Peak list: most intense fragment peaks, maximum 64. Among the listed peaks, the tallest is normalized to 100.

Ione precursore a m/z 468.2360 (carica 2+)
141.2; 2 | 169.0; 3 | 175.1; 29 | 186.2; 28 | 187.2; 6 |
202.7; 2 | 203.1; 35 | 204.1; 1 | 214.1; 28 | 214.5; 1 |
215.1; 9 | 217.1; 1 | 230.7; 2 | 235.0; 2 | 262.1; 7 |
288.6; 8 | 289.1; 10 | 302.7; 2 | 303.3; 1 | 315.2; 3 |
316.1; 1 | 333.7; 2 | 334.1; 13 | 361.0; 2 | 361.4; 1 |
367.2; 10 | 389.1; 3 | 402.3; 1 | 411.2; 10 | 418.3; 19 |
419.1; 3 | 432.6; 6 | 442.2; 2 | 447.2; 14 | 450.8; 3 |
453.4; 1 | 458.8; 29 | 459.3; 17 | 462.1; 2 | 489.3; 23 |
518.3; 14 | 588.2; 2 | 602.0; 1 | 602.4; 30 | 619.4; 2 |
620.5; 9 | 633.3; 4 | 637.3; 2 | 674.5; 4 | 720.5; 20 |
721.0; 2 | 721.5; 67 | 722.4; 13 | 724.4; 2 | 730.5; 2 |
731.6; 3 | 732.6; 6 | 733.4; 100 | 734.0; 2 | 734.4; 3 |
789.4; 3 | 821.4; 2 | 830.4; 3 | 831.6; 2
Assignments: 262.1 [y2], 418.3 [y4], 489.3 [y5], 602.4 [y6], 733.4 [y7], 367.2 [y7^2], 432.6 [y8^2], 203.1 [b2], 334.1 [b3], 447.2 [b4], 518.3 [b5], 674.5 [b7], 789.4 [b8], 175.1 [a2], 459.3 [precursor-H2O^2], 419.1 [y4 13C]
Top hit: AMMLAGVDK
Confidence: confident, 99%
Mods: none
Elemental formula: C39H70N10O12S2
Calculated mass: 934.4616 Da
Matched intensity: 51%
Cleavages seen: 7 of 8
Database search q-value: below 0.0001
Source protein: Uncharacterized protein (AB1Y20_020733, A0AB34JW33)
Location: 36-44
Taxon: Prymnesium parvum
Precursor neutral mass: 934.457 Da
Order not shown by the fragments: G6-V7

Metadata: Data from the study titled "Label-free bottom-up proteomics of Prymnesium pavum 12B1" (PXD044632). Organism: Prymnesium parvum. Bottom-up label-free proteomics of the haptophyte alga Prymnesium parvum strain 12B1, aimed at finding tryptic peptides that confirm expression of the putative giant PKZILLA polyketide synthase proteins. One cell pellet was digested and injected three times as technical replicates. Recorded for this sample: strain: 12B1; material: lyophilized cell pellet; extract: tryptic peptides (urea/SDS lysate). Protease: trypsin. These are CID spectra acquired on Orbitrap Fusion. Low-resolution MS/MS; allow 0.5 m/z on fragment masses.